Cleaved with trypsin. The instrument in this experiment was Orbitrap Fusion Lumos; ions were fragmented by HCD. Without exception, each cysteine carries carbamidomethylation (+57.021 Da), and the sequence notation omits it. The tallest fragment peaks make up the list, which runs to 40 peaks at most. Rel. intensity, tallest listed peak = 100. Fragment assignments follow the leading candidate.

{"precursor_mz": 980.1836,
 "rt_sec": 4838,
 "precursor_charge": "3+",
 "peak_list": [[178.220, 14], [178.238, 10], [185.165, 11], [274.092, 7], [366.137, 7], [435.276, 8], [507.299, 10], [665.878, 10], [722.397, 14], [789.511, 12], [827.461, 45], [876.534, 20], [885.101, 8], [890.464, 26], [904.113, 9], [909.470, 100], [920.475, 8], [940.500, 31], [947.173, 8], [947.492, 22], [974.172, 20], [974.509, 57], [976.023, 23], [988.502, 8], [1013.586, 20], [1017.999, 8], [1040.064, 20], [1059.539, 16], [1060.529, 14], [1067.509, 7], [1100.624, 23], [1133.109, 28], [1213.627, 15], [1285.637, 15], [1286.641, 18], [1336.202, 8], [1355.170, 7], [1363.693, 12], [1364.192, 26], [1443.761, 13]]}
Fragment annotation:
435.28 → y3 +LFR
789.51 → y6 +IQI
876.53 → y7 +S
1013.59 → y8 +H
507.30 → y8^2+
1100.62 → y9 +S
1443.76 → y12 +NTQ
722.40 → y12^2+
827.46 → y14^2+ +PI
940.50 → y16^2+ +PE
976.02 → y17^2+ +A
1040.06 → y18^2+ +K
1133.11 → y20^2+ +GE
1286.64 → y22^2+ +FC
1363.69 → y24^2+ +GP
909.47 → y24^3+
988.50 → b9
1059.54 → b10 +A
1285.64 → b12 +PE
1355.17 → y24-NH3^2+
185.17 → a2
974.17 → p-H2O^3+
974.51 → p-NH3^3+
1364.19 → y24^2+ 13C
Peptide call: VLGPFCGEKAPEPINTQSHSIQILFR
Assignment confidence: 0.99
Modifications: only the fixed ones; Formula: C132H208N36O38S; Monoisotopic mass: 2937.5171 Da; Backbone bonds with an ion: 13 of 25; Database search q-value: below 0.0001; Neutral mass: 2937.529 Da; Order not shown by the fragments: V1-L2, G3-P4, F5-C6, G7-E8, P11-E12, P13-I14, N15-Q17, I21-I23, L24-R26